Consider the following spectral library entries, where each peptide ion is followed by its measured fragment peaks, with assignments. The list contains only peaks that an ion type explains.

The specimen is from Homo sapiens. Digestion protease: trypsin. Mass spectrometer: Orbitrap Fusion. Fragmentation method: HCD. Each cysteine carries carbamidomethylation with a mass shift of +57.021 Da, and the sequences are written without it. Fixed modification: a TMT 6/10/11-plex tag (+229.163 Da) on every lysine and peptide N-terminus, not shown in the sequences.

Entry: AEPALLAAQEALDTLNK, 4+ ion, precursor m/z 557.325
199.180 : 8 (int LL-CO)
200.103 : 9 (int AQ)
227.175 : 8 (int LL)
230.170 : 28 (intact tag)
258.108 : 10 (int QE)
329.146 : 12 (int AQE)
376.276 : 55 (y1)
400.183 : 9 (int AAQE)
430.250 : 14 (b2)
473.293 : 9 (y2-NH3)
490.319 : 97 (y2)
570.344 : 10 (a4)
598.339 : 59 (b4)
603.403 : 19 (y3)
621.849 : 6 (y9-H2O++)
683.431 : 13 (a5)
693.413 : 7 (b5-H2O)
704.449 : 17 (y4)
711.424 : 100 (b5)
801.462 : 7 (y5-H2O)
819.478 : 18 (y5)
824.505 : 25 (b6)
895.546 : 18 (b7)
932.565 : 11 (y6)
966.583 : 12 (b8)
1003.598 : 8 (y7)
Confidence: 0.99

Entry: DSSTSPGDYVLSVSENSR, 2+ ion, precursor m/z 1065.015
175.119 : 20 (y1)
230.170 : 34 (intact tag)
262.150 : 10 (y2)
270.107 : 8 (int PGD)
345.197 : 54 (b1)
359.166 : 12 (y3-NH3)
376.194 : 29 (y3)
404.233 : 8 (a2)
432.229 : 22 (b2)
491.266 : 9 (a3)
519.261 : 24 (b3)
575.242 : 8 (y5-NH3)
592.268 : 22 (y5)
602.298 : 8 (b4-H2O)
620.309 : 46 (b4)
679.347 : 26 (a5)
689.330 : 19 (b5-H2O)
691.337 : 13 (y6)
707.341 : 72 (b5)
778.369 : 29 (y7)
891.454 : 22 (y8)
976.443 : 78 (b8)
990.521 : 10 (y9)
1056.509 : 100 (precursor-NH3++)
1139.502 : 18 (b9)
1140.511 : 23 (b9 13C)
1153.584 : 67 (y10)
1238.575 : 22 (b10)
1239.578 : 34 (b10 13C)
1325.644 : 8 (y12)
1351.657 : 11 (b11)
1422.684 : 50 (y13)
1509.716 : 15 (y14)
Confidence: 0.99

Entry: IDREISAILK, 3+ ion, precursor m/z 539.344
230.170 : 34 (intact tag)
307.695 : 7 (b3++)
343.253 : 5 (b1)
372.216 : 16 (b4++)
376.276 : 77 (y1)
458.280 : 18 (b2)
472.274 : 7 (b6++)
489.360 : 100 (y2)
507.792 : 13 (b7++)
533.340 : 17 (precursor-H2O+++)
564.336 : 16 (b8++)
579.872 : 15 (y8++)
602.444 : 37 (y3)
620.879 : 9 (b9++)
673.481 : 30 (y4)
726.398 : 25 (b4-NH3)
760.514 : 23 (y5)
839.482 : 7 (b5-NH3)
873.598 : 11 (y6)
926.520 : 8 (b6-NH3)
997.549 : 14 (b7-NH3)
1002.638 : 8 (y7)
1014.575 : 11 (b7)
1127.658 : 9 (b8)
1240.748 : 6 (b9)
Confidence: 0.99

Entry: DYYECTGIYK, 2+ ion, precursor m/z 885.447
136.075 : 15 (imm. Y)
230.170 : 100 (intact tag)
345.196 : 46 (b1)
376.275 : 61 (y1)
480.265 : 17 (a2)
508.260 : 35 (b2)
539.339 : 48 (y2)
643.328 : 18 (a3)
652.424 : 12 (y3)
671.325 : 27 (b3)
709.444 : 32 (y4)
800.368 : 42 (b4)
810.494 : 24 (y5)
876.435 : 18 (precursor-H2O++)
932.402 : 10 (a5)
960.400 : 20 (b5)
970.525 : 36 (y6)
1061.445 : 19 (b6)
1099.571 : 27 (y7)
1118.466 : 33 (b7)
1231.552 : 41 (b8)
1262.632 : 27 (y8)
1394.607 : 17 (b9)
1425.690 : 25 (y9)
Confidence: 0.99

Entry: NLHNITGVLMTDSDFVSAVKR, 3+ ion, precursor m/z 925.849
110.071 : 21 (imm. H)
175.119 : 33 (y1)
230.170 : 93 (intact tag)
344.213 : 59 (b1)
354.703 : 53 (b4++)
411.245 : 20 (b5++)
429.302 : 23 (a2)
457.297 : 71 (b2)
481.275 : 35 (b7-H2O++)
490.280 : 100 (b7++)
518.329 : 88 (y7++)
539.814 : 66 (b8++)
566.363 : 18 (a3)
594.356 : 51 (b3)
596.356 : 61 (b9++)
619.359 : 86 (y9++)
708.399 : 67 (b4)
772.489 : 23 (y5-NH3)
789.515 : 45 (y5)
792.912 : 19 (y12++)
821.485 : 41 (b5)
849.459 : 26 (y13++)
870.942 : 20 (b14++)
919.840 : 52 (precursor-H2O+++)
978.027 : 60 (y16++)
979.555 : 20 (b7)
1034.563 : 21 (y17++)
1035.070 : 32 (y17++ 13C)
1078.621 : 40 (b8)
1091.584 : 34 (y18++)
1150.688 : 21 (y8)
1160.116 : 58 (y19++)
1191.702 : 21 (b9)
1237.710 : 50 (y9)
1304.727 : 24 (b10-H2O)
1352.736 : 35 (y10)
1453.783 : 52 (y11)
1538.830 : 22 (b12)
1584.821 : 45 (y12)
1697.912 : 34 (y13)
1740.878 : 18 (b14)
1741.885 : 22 (b14 13C)
1955.052 : 18 (y16)
Confidence: 0.99